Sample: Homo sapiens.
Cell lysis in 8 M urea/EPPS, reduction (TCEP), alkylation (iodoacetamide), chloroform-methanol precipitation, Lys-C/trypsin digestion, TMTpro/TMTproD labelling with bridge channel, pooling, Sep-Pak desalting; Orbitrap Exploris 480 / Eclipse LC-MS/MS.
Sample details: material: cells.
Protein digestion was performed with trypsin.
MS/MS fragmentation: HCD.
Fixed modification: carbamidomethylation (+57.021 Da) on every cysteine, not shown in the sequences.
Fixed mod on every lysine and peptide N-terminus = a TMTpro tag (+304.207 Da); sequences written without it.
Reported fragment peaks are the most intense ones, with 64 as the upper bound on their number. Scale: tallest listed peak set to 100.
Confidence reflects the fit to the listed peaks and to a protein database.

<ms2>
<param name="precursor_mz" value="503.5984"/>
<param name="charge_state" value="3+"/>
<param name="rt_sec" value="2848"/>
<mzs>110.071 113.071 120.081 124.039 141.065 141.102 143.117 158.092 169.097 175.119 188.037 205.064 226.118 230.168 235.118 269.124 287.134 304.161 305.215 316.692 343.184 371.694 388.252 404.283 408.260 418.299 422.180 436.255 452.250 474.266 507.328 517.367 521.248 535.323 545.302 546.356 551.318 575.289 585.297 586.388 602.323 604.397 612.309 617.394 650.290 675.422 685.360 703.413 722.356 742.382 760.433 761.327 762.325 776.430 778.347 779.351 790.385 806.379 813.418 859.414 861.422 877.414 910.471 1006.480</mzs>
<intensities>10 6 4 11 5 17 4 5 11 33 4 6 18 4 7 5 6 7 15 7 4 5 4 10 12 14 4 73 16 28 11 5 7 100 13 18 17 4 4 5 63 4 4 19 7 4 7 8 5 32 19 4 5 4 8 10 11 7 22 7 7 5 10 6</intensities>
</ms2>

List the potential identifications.
MVPAGM[+15.9949]GAGLER (0.99)

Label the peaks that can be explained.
{"175.119": "y1 +R", "304.161": "y2 +E", "474.266": "y4 +GL", "545.302": "y5 +A", "602.323": "y6 +G", "806.379": "y8 +GM[+15.9949]", "877.414": "y9 +A", "436.255": "b1 +M", "535.323": "b2 +V", "703.413": "b4 +PA", "760.433": "b5 +G", "158.092": "y1-17", "287.134": "y2-17", "585.297": "y6-17", "685.360": "y7-64", "742.382": "y8-64", "813.418": "y9-64", "859.414": "y9-18", "910.471": "y10-64", "408.260": "a1", "507.328": "a2", "141.102": "internal PA-28", "169.097": "internal PA", "205.064": "internal GM[+15.9949]", "226.118": "internal PAG", "305.215": "intact tag"}
Likely co-fragmented peptide: LQALQEVCSR/3 at m/z 503.28, with y3 422.180, y4 521.248, b2 546.356, b3 617.394, y5 650.290, y6 778.347